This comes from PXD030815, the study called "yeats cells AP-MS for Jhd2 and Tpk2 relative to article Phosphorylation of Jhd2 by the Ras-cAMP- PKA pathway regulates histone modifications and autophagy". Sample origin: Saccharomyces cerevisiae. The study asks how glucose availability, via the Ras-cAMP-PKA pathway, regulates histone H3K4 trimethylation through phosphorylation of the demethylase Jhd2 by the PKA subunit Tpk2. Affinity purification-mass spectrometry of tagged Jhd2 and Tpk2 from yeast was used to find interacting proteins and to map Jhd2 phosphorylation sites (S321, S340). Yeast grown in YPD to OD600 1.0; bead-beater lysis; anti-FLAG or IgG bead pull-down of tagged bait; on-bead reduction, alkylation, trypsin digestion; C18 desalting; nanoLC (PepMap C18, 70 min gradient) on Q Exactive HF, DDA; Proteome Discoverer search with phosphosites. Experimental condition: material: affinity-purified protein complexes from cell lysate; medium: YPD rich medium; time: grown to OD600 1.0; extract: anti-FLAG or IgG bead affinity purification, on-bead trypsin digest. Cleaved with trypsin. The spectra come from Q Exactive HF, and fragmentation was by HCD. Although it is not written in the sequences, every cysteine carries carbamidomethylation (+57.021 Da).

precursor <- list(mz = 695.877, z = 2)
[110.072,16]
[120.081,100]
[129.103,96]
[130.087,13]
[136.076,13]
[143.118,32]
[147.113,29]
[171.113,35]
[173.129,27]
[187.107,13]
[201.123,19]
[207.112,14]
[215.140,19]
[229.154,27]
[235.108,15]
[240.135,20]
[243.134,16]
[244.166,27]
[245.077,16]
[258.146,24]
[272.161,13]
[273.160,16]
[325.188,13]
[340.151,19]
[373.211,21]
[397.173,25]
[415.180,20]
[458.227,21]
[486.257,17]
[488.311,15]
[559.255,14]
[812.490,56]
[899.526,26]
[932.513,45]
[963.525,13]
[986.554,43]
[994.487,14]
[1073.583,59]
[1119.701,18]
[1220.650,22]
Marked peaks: y1 = 147.11, y4 = 488.31, y7 = 812.49, y8 = 899.53, y9 = 986.55, y10 = 1073.58, y11 = 1220.65, b2 = 171.11, y1-H2O = 129.10, y1-NH3 = 130.09, y2-H2O = 258.15, a2 = 143.12, internal FS-CO = 207.11, internal FS = 235.11, internal PQV = 325.19, F immonium = 120.08
Interpretation: VAFSSSPQVLVEK
Posterior probability: 90%
Next best: none
Elemental formula: C63H103N15O20
Monoisotopic mass: 1389.7504 Da
Share of listed intensity explained: 56%
Bonds covered: 7 of 12
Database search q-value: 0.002
Neutral mass: 1389.739 Da
Termini: one end was not made by the enzyme
Order not fixed by the main ion series: V1-A2, P7-V9, L10-E12